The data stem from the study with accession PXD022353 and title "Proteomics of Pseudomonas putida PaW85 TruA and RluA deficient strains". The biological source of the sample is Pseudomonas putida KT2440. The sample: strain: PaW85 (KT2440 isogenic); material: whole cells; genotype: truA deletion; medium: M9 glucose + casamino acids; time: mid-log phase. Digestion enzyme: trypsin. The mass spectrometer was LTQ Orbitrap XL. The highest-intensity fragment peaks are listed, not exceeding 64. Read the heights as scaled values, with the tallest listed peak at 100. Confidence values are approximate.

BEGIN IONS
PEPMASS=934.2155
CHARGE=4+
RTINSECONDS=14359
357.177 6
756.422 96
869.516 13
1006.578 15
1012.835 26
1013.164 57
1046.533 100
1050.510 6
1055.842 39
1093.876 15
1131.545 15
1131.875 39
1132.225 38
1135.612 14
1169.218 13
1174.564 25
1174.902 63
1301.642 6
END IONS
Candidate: VLENLESQGYHLQMPPLEDEYIEHLPEELLR
Confidence in the match: probable, 90%
Molecular formula: C167H257N41O54S
Calculated mass: 3732.8345 Da
Precursor mass error: -0.4 ppm
Share of listed intensity explained: 87%
Bonds covered: 9 of 30
Species: Pseudomonas putida
Fragment ions: 357.177 [int LEN] | 756.422 [y6] | 869.516 [y7] | 1006.578 [y8] | 1012.835 [y25³⁺] | 1013.164 [y25³⁺ iso1] | 1046.533 [y17²⁺] | 1055.842 [y26³⁺] | 1131.545 [y28³⁺] | 1131.875 [y28³⁺ iso1] | 1135.612 [y9] | 1174.564 [y29³⁺] | 1174.902 [y29³⁺ iso1]